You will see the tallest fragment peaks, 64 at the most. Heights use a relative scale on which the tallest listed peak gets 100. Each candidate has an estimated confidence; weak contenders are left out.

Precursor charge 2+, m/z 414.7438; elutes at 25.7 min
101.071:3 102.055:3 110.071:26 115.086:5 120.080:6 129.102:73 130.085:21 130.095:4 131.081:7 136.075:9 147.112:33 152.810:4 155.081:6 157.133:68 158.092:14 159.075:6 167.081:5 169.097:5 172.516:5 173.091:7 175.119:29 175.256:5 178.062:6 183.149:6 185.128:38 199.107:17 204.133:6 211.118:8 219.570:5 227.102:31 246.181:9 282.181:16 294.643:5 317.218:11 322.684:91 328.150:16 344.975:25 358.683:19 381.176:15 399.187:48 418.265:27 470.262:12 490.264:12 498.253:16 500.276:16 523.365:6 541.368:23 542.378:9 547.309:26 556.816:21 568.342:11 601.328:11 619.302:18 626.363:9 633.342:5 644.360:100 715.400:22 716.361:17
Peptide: IAPETAVK, probability 0.99
Elemental formula: C37H65N9O12 | Intensity explained: 63% | Backbone bonds with an ion: 7 of 7 | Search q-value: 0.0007 | Protein match: Mitochondrial adenyl nucleotide antiporter SLC25A24 (SLC25A24, Q6NUK1) | Organism: Homo sapiens | Neutral mass: 827.473 Da | Order taken from the database: none
Annotated peaks:
imm E	102.055
y1-H2O	129.102
y1-NH3	130.085
y1	147.112
TA-H2O internal	155.081
a2	157.133
AP internal	169.097
TA internal	173.091
b2	185.128
PE-CO internal	199.107
PE internal	227.102
y2	246.181
b3	282.181
y3	317.218
y6 2+	322.684
PET internal	328.150
APET internal	399.187
y4	418.265
PETAV internal	498.253
y5	547.309
y6	644.360
y7	715.400

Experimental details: The sample under study is from Homo sapiens. Conditions of this sample: material: retinal pigment epithelium, organelle-enriched fraction; clinical group: no AMD (Minnesota Grading System stage 1). Proteolytic enzyme: trypsin. Tandem mass spectra were obtained on Orbitrap Fusion Lumos.